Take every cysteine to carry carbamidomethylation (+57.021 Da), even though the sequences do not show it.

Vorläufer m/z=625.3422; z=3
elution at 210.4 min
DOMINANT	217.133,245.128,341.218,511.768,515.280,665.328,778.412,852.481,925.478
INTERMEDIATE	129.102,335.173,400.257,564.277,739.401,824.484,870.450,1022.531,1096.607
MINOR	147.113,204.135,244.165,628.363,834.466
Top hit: (pyro)-QLIDKTGIPFITTQMGK
Reliability: confident
Other contenders: none close
Chemical formula: C85H140N20O25S | Precursor mass error: +1.5 ppm | Share of listed intensity explained: 81% | Organism: Pseudomonas putida | Measured neutral mass: 1873.005 Da | Residues whose order the peaks leave open: Q1-G7, T13-Q14
What each peak is: 147.113 y1+ +K, 204.135 y2+ +G, 335.173 y3+ +M, 564.277 y5+ +TQ, 665.328 y6+ +T, 778.412 y7+ +I, 925.478 y8+ +F, 1022.531 y9+ +P, 511.768 y9++, 739.401 b7+, 852.481 b8+ +I, 1096.607 b10+ +PF, 129.102 y1-H2O+, 834.466 b8-H2O+, 824.484 a8+, 217.133 internal-PF-CO, 245.128 internal-PF, 400.257 internal-KTGI

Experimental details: organism=Pseudomonas putida KT2440. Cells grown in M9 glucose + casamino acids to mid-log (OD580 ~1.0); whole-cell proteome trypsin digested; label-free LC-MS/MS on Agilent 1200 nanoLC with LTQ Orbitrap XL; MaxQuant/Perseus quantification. Experimental condition: strain: PaW85 (KT2440 isogenic); material: whole cells; genotype: truA deletion; medium: M9 glucose + casamino acids; time: mid-log phase. The digestion used trypsin. Data were collected on LTQ Orbitrap XL.